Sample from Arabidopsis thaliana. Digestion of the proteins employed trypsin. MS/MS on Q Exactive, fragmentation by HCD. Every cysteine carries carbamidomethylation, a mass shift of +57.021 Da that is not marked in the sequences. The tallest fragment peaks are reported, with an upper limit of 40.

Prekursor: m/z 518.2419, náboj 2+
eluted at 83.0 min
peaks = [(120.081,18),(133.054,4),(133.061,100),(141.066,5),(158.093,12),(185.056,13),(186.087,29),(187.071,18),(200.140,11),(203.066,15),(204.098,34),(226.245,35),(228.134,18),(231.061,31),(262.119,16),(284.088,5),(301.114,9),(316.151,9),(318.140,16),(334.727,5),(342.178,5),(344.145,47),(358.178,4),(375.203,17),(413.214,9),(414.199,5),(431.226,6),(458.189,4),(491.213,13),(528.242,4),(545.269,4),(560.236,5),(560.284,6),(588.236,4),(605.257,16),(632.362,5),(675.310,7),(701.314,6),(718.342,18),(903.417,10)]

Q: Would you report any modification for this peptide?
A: No, nothing to report.

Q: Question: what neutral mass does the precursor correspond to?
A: Computed: 1034.469 Da. Method: (m/z − 1.00728) × 2.

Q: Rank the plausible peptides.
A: DDLFNINAN [confident, 99%]

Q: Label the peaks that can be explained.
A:
- y1, 133.061
- y2, 204.098
- y3, 318.140
- y4, 431.226
- y5, 545.269
- b2, 231.061
- b3, 344.145
- b4, 491.213
- b5, 605.257
- b6, 718.342
- b8, 903.417
- y2-H2O, 186.087
- y2-NH3, 187.071
- y3-NH3, 301.114
- y4-H2O, 413.214
- y4-NH3, 414.199
- y5-NH3, 528.242
- y6-NH3, 675.310
- b5-NH3, 588.236
- b6-NH3, 701.314
- a2, 203.066
- a3, 316.151
- internal-NI-CO, 200.140
- internal-NI, 228.134
- internal-FN, 262.119
- internal-NIN, 342.178
- internal-LFN, 375.203
- imm. F, 120.081

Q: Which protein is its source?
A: Malate dehydrogenase, chloroplastic (At3g47520, Q9SN86), residues 169 to 177 (not unique: other genes encoding it, 1).

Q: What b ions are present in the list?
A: b2, b3, b4, b5, b6 and b8.